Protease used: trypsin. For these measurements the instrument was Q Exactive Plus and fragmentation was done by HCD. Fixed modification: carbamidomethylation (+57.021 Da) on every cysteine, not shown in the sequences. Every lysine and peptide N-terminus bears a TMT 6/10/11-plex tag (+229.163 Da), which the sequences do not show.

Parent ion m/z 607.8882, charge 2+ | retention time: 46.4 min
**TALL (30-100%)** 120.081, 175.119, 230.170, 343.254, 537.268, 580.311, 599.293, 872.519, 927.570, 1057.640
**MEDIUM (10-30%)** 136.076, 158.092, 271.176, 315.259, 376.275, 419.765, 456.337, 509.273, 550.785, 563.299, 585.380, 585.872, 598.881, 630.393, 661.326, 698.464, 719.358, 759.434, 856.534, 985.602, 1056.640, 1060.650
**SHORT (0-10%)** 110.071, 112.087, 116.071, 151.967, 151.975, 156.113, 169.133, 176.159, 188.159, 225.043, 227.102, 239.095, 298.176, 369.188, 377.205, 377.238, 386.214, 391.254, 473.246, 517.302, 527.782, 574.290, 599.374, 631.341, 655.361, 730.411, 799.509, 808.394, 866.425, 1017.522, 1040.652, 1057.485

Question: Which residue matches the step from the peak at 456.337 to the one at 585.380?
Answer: The interval measures 129.043 and matches glutamate (E), residue mass 129.043.

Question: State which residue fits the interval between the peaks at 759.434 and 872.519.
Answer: The gap amounts to 113.085; the matching residue is leucine or isoleucine (L/I) at residue mass 113.084.

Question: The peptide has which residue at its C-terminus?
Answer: Arginine, i.e. R.

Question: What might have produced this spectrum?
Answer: ILELTGAIR
Conf.: 99%
Close rivals: nothing close

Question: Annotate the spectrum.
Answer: 112.087 imm(R-NH3), 158.092 y1-NH3, 175.119 y1, 230.170 cleaved tag, 271.176 y2-NH3, 315.259 a1, 343.254 b1, 456.337 b2, 585.380 b3, 598.881 parent-H2O(2+), 599.374 parent-NH3(2+), 630.393 y6, 698.464 b4, 759.434 y7, 799.509 b5, 856.534 b6, 872.519 y8, 927.570 b7, 1040.652 b8